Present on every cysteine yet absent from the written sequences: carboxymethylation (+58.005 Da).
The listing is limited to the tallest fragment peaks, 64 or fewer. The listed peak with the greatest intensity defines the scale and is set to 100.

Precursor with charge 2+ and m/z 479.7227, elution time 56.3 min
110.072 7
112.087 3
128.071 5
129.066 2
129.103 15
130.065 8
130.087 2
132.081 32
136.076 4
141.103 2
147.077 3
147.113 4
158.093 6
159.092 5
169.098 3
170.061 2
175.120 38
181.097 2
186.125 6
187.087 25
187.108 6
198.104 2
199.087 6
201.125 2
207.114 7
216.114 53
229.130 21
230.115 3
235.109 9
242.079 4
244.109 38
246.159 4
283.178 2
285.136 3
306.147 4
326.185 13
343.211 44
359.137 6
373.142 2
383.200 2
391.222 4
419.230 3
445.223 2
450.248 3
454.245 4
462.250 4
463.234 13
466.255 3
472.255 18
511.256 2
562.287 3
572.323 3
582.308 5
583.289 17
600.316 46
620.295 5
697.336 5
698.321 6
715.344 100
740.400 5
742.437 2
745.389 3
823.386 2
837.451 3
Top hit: GWDQEPAR (prob. 0.99)
PTMs: none
Calculated monoisotopic mass: 957.4304 Da
Error: +0.4 ppm
Intensity explained: 65%
Cleavages seen: 6 of 7
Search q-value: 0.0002
Species: Homo sapiens
Measured neutral mass: 957.431 Da
Residues the ladder does not order: G1-W2
Fragment ions:
- 715.344: y6
- 216.114: a2
- 600.316: y5
- 343.211: y3
- 244.109: b2
- 175.120: y1
- 229.130: y2-NH3
- 472.255: y4
- 583.289: y5-NH3
- 326.185: y3-NH3
- 698.321: y6-NH3
- 359.137: b3
- 158.093: y1-NH3
- 582.308: y5-H2O
- 159.092: imm(W)
- 697.336: y6-H2O
- 454.245: y4-H2O
- 246.159: y2
- 169.098: PA internal
- 112.087: imm(R-NH3)
- 141.103: PA-CO internal

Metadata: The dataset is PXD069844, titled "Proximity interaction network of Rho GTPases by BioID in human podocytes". Species: Homo sapiens. Experimental condition: material: immortalized podocytes, streptavidin pulldown; treatment: BioID bait Rac1; genotype: wild type. The proteins had been digested by trypsin. Mass spectrometer used: Orbitrap Fusion.